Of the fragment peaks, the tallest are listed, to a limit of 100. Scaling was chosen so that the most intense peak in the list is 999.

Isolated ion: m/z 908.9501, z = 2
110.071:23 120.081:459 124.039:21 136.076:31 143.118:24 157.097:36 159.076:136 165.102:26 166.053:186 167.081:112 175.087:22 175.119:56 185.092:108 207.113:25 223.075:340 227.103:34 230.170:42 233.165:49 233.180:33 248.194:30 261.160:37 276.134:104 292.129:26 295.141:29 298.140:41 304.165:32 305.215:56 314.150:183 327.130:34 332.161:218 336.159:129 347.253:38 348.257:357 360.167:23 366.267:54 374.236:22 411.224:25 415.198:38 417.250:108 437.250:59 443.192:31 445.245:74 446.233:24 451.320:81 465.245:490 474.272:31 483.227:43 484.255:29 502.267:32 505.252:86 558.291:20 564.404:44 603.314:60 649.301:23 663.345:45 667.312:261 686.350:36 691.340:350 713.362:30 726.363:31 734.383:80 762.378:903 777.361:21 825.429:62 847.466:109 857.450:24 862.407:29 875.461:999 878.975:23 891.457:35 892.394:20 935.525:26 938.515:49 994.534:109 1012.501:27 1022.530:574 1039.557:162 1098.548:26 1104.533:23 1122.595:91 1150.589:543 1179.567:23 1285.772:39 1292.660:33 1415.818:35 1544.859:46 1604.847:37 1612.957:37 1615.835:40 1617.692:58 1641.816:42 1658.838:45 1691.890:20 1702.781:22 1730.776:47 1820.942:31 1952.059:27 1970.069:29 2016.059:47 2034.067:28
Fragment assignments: Imm-F 120.081; internal-PS-CO 157.097; y2-CH4SO 159.076; y1 166.053; internal-PS-H2O 167.081; internal-PS 185.092; y2 223.075; internal-PE 227.103; internal-LF-CO 233.165; internal-LF 261.160; internal-FQ 276.134; internal-PEA 298.140; tag ion 305.215; internal-PSF-H2O 314.150; internal-PSF 332.161; y3 336.159; internal-PEAL 411.224; a1 437.250; internal-PSFL 445.245; b1 465.245; y4 483.227; internal-PSFLG 502.267; internal-PEALF 558.291; y6-CH4SO 603.314; y6-H2O 649.301; a3 663.345; y6 667.312; internal-PEALFQ 686.350; b3 691.340; a4 734.383; b4 762.378; y7-H2O 777.361; a5 847.466; b5-H2O 857.450; b5 875.461; a6 994.534; b6 1022.530; a7 1122.595; b7 1150.589
Best candidate: [+304.2071]-C[+57.0215]PEALFQPSFLGM[+15.9949]
Posterior probability: 99%
Formula: C76[13C]7H126N16[15N]2O23S2 | Calculated monoisotopic mass: 1815.8860 Da | Precursor neutral mass: 1815.886 Da | Specificity: one end was not made by the enzyme | Order not fixed by the main ion series: P2-E3, P8-S9

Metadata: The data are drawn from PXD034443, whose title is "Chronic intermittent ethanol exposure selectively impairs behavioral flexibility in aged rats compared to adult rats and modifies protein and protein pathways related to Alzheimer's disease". Sample origin: Rattus norvegicus. enzyme=trypsin. The mass spectrometer used for acquisition was Q Exactive HF.